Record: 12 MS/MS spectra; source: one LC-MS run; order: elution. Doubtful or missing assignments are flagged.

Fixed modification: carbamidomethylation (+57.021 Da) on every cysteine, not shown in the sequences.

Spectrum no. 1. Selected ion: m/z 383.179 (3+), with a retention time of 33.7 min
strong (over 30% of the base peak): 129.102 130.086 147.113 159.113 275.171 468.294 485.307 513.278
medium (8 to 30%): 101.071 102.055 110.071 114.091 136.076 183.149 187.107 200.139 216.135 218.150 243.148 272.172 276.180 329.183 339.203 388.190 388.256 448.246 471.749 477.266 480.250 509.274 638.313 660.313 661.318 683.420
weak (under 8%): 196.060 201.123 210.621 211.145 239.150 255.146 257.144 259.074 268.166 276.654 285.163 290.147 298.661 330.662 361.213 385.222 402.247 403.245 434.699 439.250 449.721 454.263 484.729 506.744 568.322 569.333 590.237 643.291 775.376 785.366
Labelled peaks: no assignments
Peptide candidates: not identified
Measured neutral mass: 1146.515 Da
Several fragments fit a peptide of similar m/z: VREQM[Oxidation]PIGAK (3+, m/z 382.21): y1 147.113, y2 218.150, y3 275.171, b3 385.222, y4 388.256, y5 485.307, b4 513.278, b5 660.313

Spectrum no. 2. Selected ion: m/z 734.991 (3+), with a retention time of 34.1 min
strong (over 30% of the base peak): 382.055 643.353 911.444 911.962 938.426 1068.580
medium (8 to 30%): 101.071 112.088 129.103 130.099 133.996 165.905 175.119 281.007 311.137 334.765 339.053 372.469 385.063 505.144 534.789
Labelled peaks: no assignments
Peptide candidates: unknown
Measured neutral mass: 2201.951 Da

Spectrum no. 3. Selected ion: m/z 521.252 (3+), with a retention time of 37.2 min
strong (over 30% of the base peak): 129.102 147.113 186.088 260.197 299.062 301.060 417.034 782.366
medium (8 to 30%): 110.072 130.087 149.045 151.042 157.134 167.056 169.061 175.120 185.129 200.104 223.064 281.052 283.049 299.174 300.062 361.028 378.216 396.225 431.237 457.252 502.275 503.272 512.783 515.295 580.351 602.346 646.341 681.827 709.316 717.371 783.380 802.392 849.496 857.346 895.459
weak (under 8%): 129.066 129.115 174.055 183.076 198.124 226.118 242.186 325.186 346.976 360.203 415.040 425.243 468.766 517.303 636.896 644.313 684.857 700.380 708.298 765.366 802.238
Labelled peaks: no assignments
Peptide candidates: unknown
Measured neutral mass: 1560.734 Da

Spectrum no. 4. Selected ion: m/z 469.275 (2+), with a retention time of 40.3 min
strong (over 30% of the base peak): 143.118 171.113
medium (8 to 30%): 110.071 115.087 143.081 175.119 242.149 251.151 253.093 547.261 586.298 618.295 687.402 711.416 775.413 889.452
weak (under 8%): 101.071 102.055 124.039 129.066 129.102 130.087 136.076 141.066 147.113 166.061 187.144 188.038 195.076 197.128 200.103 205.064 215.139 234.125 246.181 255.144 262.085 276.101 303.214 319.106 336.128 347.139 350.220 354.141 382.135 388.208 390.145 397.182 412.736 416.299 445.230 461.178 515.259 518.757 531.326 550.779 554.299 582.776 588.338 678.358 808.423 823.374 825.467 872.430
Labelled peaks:
102.055 immonium E
110.071 immonium H
129.102 y1-H2O
130.087 y1-NH3
147.113 y1
246.181 y2
251.151 b2
350.220 b3
412.736 y8++
588.338 y6
687.402 y7
Peptide candidates:
- IHVAAAEVK: 0.70
Measured neutral mass: 936.535 Da
Further peaks fit a co-eluting peptide: AVAAGM[Oxidation]NPM[Oxidation]DLKR (3+, m/z 469.23): b2 171.113, y1 175.119, b3 242.149, y2 303.214, y3 416.299, y4 531.326, y5 678.358, y6 775.413, y7 889.452

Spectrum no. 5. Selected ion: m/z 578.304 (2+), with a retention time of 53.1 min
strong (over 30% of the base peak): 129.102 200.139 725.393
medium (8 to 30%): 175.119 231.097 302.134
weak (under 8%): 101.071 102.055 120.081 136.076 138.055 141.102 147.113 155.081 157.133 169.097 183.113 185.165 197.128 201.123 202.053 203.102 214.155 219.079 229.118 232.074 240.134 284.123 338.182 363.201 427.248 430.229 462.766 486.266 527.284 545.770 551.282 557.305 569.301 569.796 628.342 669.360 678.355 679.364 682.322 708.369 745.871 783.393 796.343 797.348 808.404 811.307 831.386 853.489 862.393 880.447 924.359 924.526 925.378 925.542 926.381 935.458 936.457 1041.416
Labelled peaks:
120.081 immonium F
175.119 y1
183.113 b2-NH3
200.139 b2
569.301 precursor-H2O++
569.796 precursor-NH3++
678.355 y6
Peptide candidates:
- AKFMDAVAFR: 0.20
- TVGYKMQTAR picked at isotope +1: 0.10
Measured neutral mass: 1154.593 Da

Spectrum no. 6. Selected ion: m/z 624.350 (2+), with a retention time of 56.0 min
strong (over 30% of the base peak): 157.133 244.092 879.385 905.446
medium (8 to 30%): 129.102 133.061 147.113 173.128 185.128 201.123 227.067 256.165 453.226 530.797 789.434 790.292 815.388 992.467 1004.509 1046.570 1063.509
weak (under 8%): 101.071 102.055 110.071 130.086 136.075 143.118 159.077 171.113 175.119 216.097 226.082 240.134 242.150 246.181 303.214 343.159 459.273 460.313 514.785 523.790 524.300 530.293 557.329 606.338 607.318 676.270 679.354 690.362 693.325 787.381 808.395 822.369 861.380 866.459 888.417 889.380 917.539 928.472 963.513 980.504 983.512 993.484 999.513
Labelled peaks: no assignments
Peptide candidates: not identified
Measured neutral mass: 1246.685 Da
Several fragments fit a peptide of similar m/z: SIEKVDDLTVK (2+, m/z 623.85): y1 147.113, b2 201.123, y2 246.181, y4 460.313, b5 557.329, y6 690.362, b7 787.381, y7 789.434, y9 1046.570

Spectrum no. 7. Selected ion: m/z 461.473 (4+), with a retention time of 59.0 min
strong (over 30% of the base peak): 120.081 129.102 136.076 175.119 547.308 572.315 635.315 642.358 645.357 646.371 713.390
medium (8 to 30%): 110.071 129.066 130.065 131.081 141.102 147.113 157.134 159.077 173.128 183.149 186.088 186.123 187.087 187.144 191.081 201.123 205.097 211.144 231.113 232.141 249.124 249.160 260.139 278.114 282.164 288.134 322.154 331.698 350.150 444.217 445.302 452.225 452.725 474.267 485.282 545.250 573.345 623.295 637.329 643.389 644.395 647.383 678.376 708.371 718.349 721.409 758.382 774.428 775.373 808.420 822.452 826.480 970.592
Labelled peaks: no assignments
Peptide candidates: not identified
Measured neutral mass: 1841.863 Da

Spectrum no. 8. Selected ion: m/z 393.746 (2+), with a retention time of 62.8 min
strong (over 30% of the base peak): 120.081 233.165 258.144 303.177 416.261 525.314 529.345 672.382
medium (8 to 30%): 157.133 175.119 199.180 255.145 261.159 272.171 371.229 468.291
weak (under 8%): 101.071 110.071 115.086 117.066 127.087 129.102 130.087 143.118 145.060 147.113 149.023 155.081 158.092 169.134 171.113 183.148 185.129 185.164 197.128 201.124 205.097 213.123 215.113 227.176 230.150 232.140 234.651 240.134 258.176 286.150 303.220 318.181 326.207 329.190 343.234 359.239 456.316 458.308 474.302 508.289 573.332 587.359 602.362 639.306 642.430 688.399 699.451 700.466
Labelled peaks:
117.066 a2
145.060 b2
158.092 y1-NH3
175.119 y1
215.113 y2-NH3
230.150 a3
232.140 y2
240.134 b3-H2O
258.144 b3
286.150 y3-NH3
303.177 y3
343.234 a4
371.229 b4
416.261 y4
529.345 y5
642.430 y6
699.451 y7
Peptide candidates:
- SGLLLAGR: 0.99
PTMs: none
Elemental formula: C34H63N11O10
Bond coverage: 7 of 7
Measured neutral mass: 785.477 Da
Further peaks fit a co-eluting peptide: IFGPVPR (2+, m/z 393.24): b2 261.159, y2 272.171, b3 318.181, y4 468.291, y5 525.314, y6 672.382

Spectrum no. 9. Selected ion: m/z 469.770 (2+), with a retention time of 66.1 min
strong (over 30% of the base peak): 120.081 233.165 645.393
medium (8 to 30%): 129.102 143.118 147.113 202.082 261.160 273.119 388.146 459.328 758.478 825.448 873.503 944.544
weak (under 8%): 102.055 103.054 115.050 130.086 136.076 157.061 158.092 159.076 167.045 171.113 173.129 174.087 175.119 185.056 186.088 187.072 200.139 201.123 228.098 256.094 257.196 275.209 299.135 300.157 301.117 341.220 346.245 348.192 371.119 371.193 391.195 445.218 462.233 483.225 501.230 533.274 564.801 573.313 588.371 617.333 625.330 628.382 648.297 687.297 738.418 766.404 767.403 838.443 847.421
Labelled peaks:
120.081 immonium F
129.102 y1-H2O
130.086 y1-NH3
147.113 y1
173.129 a2
201.123 b2
625.330 y5
738.418 y6
825.448 y7
Peptide candidates:
- LSLFLSMK: 0.30
- LSLFLAM[Oxidation]K: 0.25
Measured neutral mass: 937.525 Da
Further peaks fit a co-eluting peptide: FISNADIGEIAKK (3+, m/z 469.26): b2 261.160, y2 275.209, y3 346.245, b3 348.192, y4 459.328, b4 462.233, y5 588.371, y6 645.393, b6 648.297, y7 758.478, y8 873.503

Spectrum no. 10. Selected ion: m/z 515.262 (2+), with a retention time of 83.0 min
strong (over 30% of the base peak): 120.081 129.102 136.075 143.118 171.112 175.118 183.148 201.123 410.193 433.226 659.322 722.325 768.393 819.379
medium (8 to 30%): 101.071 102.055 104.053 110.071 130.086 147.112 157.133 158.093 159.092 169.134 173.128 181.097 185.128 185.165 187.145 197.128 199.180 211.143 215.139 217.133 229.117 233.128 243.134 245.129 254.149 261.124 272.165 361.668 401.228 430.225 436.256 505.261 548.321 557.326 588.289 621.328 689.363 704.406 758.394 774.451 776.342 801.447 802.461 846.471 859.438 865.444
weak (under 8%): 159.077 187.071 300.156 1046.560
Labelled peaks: no assignments
Peptide candidates: unassigned
Measured neutral mass: 1028.509 Da

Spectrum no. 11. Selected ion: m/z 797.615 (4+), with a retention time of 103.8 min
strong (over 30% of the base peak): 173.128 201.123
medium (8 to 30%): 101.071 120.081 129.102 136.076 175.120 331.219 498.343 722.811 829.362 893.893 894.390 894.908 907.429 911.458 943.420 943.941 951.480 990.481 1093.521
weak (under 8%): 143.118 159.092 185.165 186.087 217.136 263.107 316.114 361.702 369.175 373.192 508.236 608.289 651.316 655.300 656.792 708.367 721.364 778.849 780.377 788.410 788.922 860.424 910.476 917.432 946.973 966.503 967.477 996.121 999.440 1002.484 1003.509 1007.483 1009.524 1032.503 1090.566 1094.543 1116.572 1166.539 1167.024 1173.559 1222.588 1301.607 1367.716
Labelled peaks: no assignments
Peptide candidates: unassigned
Measured neutral mass: 3186.431 Da

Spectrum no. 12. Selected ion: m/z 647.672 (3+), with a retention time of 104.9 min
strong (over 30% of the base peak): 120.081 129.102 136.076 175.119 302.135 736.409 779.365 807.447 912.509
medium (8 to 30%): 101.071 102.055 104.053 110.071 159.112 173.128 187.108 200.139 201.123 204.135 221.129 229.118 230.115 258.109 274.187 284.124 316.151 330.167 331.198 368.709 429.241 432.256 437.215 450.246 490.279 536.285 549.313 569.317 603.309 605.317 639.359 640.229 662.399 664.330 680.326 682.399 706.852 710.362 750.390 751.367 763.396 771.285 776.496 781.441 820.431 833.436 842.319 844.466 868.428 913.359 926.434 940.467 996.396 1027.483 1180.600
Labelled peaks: no assignments
Peptide candidates: unidentified
Measured neutral mass: 1939.994 Da
Several fragments fit a peptide of similar m/z: DMHQQMAATFDQVFDR (3+, m/z 647.29): y1 175.119, y3 437.215, y4 536.285, y6 779.365, y7 926.434, y8 1027.483

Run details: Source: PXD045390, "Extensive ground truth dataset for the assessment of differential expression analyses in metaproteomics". enzyme=trypsin. Mass spectrometer Orbitrap Exploris 480, fragmentation HCD.